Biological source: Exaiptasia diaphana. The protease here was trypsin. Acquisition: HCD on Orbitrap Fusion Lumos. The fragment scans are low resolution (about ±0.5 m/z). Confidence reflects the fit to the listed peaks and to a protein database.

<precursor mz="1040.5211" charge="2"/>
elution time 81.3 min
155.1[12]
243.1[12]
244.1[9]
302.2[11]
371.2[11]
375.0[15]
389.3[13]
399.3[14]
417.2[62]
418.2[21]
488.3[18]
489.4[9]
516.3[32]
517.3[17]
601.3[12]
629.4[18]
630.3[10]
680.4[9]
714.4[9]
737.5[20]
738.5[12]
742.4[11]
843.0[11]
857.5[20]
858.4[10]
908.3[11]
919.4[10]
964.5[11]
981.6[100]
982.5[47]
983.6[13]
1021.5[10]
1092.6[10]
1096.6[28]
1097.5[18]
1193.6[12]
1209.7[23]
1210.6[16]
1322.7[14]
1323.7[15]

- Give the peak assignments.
    389.3 y3
  517.3 y4
  680.4 y5
  737.5 y6
  981.6 y8
  1096.6 y9
  1209.7 y10
  1322.7 y11
  243.1 b2
  371.2 y3-H2O
  964.5 y8-NH3
  516.3 a5
  738.5 y6 isotope
  982.5 y8 isotope
  1097.5 y9 isotope
  1210.6 y10 isotope

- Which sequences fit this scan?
  ELPGFDVILDPFGYQNQK
Match confidence: high, 99%

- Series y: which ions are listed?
  y3, y4, y5, y6, y8, y9, y10 and y11.

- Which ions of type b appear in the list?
  b2.